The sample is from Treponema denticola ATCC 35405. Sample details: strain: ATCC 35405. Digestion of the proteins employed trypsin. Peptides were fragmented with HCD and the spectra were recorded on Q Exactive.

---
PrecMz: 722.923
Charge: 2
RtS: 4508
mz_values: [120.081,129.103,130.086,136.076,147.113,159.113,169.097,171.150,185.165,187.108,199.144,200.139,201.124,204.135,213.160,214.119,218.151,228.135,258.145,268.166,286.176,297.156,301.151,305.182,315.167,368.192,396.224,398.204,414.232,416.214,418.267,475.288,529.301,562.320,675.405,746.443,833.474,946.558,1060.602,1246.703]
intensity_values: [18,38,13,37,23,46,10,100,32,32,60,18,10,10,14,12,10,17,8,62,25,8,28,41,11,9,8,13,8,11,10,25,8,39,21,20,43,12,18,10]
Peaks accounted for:
* 171.150 = a2
* 268.166 = b3-H2O
* 199.144 = b2
* 159.113 = int(VS-CO)
* 833.474 = y9
* 305.182 = y3
* 562.320 = y6
* 129.103 = y1-H2O
* 187.108 = int(VS)
* 301.151 = int(SVN)
* 286.176 = b3
* 475.288 = y5
* 147.113 = y1
* 675.405 = y7
* 746.443 = y8
* 1060.602 = y11
* 200.139 = y2-H2O
* 228.135 = int(NL)
* 130.086 = y1-NH3
* 214.119 = int(VN)
* 946.558 = y10
* 315.167 = int(NLS)
* 218.151 = y2
* 1246.703 = y13
* 169.097 = int(VS-H2O)
* 201.124 = y2-NH3
* 418.267 = y4
* 258.145 = int(LSG)
* 297.156 = int(NLS-H2O)
Candidate: VVSVNLSALSGISAK
Confidence: 0.99
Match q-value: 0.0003
Source protein: Lipoprotein (TDE_0626, Q73Q18)
Position in protein: 64-78
Organism: Treponema denticola
Observed mass: 1443.831 Da
Order not shown by the fragments: none